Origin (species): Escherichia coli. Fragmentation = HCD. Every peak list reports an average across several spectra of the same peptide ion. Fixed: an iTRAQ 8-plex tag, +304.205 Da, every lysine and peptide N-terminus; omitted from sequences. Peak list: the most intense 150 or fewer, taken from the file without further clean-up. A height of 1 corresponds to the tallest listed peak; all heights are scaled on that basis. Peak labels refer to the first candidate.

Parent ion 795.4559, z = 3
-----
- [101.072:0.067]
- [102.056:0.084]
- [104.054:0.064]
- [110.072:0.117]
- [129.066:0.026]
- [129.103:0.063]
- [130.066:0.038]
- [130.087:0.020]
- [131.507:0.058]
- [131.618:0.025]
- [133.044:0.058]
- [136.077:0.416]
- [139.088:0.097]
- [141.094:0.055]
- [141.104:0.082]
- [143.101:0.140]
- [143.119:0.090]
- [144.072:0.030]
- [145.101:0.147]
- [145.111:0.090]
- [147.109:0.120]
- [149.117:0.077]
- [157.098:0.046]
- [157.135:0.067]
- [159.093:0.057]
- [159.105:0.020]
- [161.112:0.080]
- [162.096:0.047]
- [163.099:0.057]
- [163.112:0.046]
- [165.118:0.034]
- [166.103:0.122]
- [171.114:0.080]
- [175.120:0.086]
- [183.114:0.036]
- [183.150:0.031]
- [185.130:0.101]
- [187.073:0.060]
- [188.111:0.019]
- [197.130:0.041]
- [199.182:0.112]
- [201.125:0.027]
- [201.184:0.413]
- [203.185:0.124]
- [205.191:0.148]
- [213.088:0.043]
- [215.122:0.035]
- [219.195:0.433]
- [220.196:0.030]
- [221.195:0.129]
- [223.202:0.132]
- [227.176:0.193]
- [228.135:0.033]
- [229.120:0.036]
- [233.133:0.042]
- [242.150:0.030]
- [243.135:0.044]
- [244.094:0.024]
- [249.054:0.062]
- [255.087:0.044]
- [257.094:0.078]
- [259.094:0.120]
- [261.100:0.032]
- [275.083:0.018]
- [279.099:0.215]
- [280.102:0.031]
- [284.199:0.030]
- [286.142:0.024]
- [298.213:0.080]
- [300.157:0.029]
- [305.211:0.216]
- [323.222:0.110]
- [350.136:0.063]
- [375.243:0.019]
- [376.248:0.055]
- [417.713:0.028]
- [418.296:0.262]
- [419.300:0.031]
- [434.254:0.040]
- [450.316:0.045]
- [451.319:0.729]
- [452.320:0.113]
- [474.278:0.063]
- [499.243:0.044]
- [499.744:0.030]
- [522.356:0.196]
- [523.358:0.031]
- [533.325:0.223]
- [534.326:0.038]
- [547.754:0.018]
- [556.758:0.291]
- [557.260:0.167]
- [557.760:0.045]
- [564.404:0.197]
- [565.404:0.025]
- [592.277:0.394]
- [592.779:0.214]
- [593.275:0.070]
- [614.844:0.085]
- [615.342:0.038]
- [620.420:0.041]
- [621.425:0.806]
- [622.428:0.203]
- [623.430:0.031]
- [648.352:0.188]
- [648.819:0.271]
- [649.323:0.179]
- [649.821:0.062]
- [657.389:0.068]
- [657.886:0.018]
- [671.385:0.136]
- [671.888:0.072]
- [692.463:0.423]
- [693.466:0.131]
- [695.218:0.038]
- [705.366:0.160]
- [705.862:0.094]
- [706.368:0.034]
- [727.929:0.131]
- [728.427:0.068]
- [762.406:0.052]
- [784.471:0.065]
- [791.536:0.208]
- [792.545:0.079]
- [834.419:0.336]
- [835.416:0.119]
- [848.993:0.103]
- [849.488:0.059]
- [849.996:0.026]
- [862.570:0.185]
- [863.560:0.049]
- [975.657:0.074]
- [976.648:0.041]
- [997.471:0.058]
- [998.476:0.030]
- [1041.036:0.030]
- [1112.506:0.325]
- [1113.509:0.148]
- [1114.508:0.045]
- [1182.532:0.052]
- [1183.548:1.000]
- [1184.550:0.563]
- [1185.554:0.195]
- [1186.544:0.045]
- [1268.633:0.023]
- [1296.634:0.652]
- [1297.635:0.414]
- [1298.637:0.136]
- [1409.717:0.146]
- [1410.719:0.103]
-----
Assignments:
  451.319 y1
  564.404 y2
  621.425 y3
  692.463 y4
  791.536 y5
  862.570 y6
  975.657 y7
  418.296 b1
  533.325 b2
  648.352 b3
  705.366 b4
  834.419 b5
  997.471 b6
  1112.506 b7
  1183.548 b8
  1296.634 b9
  1409.717 b10
  1268.633 a9
  101.072 int AG-CO
  129.066 int AG
  143.119 int AV-CO
  157.135 int AI-CO
  171.114 int AV
  185.130 int AI
  187.073 int GE
  199.182 int II-CO
  227.176 int II
  228.135 int VAG
  242.150 int AVA
  279.099 int YD
  284.199 int LAV
  298.213 int AII
  300.157 int DAI
  350.136 int GEY
  102.056 immonium E
  136.077 immonium Y
  305.211 whole tag
  280.102 int YD 13C
  419.300 b1 13C
  452.320 y1 13C
  534.326 b2 13C
  565.404 y2 13C
  622.428 y3 13C
  623.430 y3 13C2
  693.466 y4 13C
  706.368 b4 13C
  792.545 y5 13C
  835.416 b5 13C
  863.560 y6 13C
  976.648 y7 13C
  998.476 b6 13C
  1113.509 b7 13C
  1114.508 b7 13C2
  1184.550 b8 13C
  1185.554 b8 13C2
  1186.544 b8 13C3
  1297.635 b9 13C
  1298.637 b9 13C2
  1410.719 b10 13C
What it could be:
1) LDN[Deamidated]GEYDAIILAVAGLK, probability 99%
Modified residues: deamidation on N3 | Molecular formula: C94[13C]14H178N24[15N]2O33 | Calculated monoisotopic mass: 2383.3460 Da | Protein: Porphobilinogen deaminase (hemC, P06983) | Residues: 159-175 | Species: Escherichia coli